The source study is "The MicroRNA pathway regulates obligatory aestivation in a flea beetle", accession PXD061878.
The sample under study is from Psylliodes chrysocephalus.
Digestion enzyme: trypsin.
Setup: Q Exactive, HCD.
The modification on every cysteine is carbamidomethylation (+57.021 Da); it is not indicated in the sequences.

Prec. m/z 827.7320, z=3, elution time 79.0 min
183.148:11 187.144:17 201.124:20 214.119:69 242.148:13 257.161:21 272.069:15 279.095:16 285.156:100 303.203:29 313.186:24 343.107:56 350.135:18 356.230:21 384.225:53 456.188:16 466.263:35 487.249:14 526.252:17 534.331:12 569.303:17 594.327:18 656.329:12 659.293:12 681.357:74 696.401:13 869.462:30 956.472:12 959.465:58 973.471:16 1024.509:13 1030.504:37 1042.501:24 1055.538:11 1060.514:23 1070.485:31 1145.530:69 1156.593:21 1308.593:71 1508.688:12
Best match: AAAAVGQSGLM[+15.9949]SLYDAMFSQYGVK
Posterior probability: 99%
Not ruled out: none found
Modified residues: oxidation on M11
Elemental formula: C109H169N27O35S2
Calculated monoisotopic mass: 2480.1716 Da
Mass error: +1.0 ppm
Cleavages seen: 14 of 23
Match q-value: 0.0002
Source protein: Uncharacterized protein (PSYICH_LOCUS665, A0A9P0CKB1)
Protein positions: 152-175
Protein's organism: Psylliodes chrysocephalus
Order not fixed by the main ion series: G6-Q7, S8-M11, M17-F18, G22-K24
Interpreted peaks:
183.148 11 ?
187.144 17 ?
201.124 20 int(SL)
214.119 69 b3
242.148 13 int(AAV)
257.161 21 a4
272.069 15 ?
279.095 16 ?
285.156 100 b4
303.203 29 y3
313.186 24 int(AAAV)
343.107 56 ?
350.135 18 int(YDA)
356.230 21 a5
384.225 53 b5
456.188 16 ?
466.263 35 y4
487.249 14 ?
526.252 17 ?
534.331 12 ?
569.303 17 b7
594.327 18 y5
656.329 12 ?
659.293 12 ?
681.357 74 y6
696.401 13 ?
869.462 30 ?
956.472 12 ?
959.465 58 y8
973.471 16 b11
1024.509 13 ?
1030.504 37 y9
1042.501 24 b12-H2O
1055.538 11 ?
1060.514 23 b12
1070.485 31 ?
1145.530 69 y10
1156.593 21 ?
1308.593 71 y11
1508.688 12 ?